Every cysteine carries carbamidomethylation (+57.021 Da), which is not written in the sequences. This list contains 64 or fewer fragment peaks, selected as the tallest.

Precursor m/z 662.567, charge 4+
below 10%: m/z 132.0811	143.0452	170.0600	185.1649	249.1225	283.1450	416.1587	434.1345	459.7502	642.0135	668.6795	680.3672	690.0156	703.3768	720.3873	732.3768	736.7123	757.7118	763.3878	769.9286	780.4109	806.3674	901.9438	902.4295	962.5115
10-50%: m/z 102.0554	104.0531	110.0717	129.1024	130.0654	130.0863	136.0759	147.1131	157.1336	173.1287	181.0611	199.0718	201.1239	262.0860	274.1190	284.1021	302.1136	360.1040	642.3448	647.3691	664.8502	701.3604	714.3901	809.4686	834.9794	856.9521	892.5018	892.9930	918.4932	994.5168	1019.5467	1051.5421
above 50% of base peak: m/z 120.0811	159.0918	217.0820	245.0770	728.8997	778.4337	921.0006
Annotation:
102.0554	imm(E)
104.0531	imm(M)
129.1024	y1-H2O
130.0863	y1-NH3
136.0759	imm(Y)
147.1131	y1
159.0918	imm(W)
217.0820	a2
245.0770	b2
262.0860	internal-NM[Oxidation]
274.1190	internal-DW-CO
302.1136	internal-DW
360.1040	b3
416.1587	internal-DWN
434.1345	internal-NM[Oxidation]GD
647.3691	y10++
701.3604	y17+++
720.3873	y11-NH3++
728.8997	y11++
763.3878	y18+++
778.4337	y12++
834.9794	y13++
921.0006	y15++
994.5168	y16++
1019.5467	y17-CH4SO++
1051.5421	y17++
Assignment: DEDWNM[Oxidation]GDIVYTLTNRRYLEK
Confidence: firm
PTMs: oxidation on M6 | Molecular formula: C115H175N31O39S | Calculated monoisotopic mass: 2646.2384 Da | Bond coverage: 10 of 20 | Protein's organism: Homo sapiens

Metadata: Source species: Homo sapiens. Sample conditions: method: Q Exactive, LC-MS/MS. The digest was prepared with trypsin. The experiment used HCD for fragmentation.